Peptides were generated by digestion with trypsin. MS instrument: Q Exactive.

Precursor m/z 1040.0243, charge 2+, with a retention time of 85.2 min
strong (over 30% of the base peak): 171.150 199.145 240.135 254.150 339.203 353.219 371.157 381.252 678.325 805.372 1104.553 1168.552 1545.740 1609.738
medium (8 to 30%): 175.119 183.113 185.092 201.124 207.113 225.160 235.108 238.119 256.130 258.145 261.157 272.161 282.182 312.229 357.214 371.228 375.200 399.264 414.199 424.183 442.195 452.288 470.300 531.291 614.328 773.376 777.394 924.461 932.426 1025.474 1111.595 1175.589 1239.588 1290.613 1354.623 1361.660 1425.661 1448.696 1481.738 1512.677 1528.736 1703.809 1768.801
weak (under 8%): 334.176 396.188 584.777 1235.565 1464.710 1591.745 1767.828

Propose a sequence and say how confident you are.
VVISAPSADAPM(ox)FVM(ox)GVNNK (0.99)

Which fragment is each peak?
y2 at 261.157; y3 at 375.200; y5 at 531.291; y6 at 678.325; y7 at 777.394; y8 at 924.461; y10 at 1168.552; y10^2 at 584.777; y11 at 1239.588; y12 at 1354.623; y13 at 1425.661; y14 at 1512.677; y15 at 1609.738; y15^2 at 805.372; b2 at 199.145; b3 at 312.229; b4 at 399.264; b5 at 470.300; y6-CH4SO at 614.328; y10-CH4SO at 1104.553; y11-CH4SO at 1175.589; y12-CH4SO at 1290.613; y13-CH4SO at 1361.660; y14-CH4SO at 1448.696; y15-CH4SO at 1545.740; y15-CH4SO^2 at 773.376; y17-CH4SO at 1703.809; b4-H2O at 381.252; b5-H2O at 452.288; a2 at 171.150; internal IS-H2O at 183.113; internal PS at 185.092; internal IS at 201.124; internal SAP-H2O at 238.119; internal ISA-H2O at 254.150; internal SAP at 256.130; internal ISA at 272.161; internal PSAD at 371.157; internal VISA at 371.228; internal PSADA at 442.195

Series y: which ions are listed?
y2, y3, y5, y6, y7, y8, y10, y11, y12, y13, y14 and y15.

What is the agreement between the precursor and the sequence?
Against the calculated m/z of 1040.0161, the error is +7.9 ppm.

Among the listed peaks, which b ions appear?
b2, b3, b4 and b5.

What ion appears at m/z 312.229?
The identity of the m/z 312.229 peak is b3: the first 3 residues (VVI), charge 1+.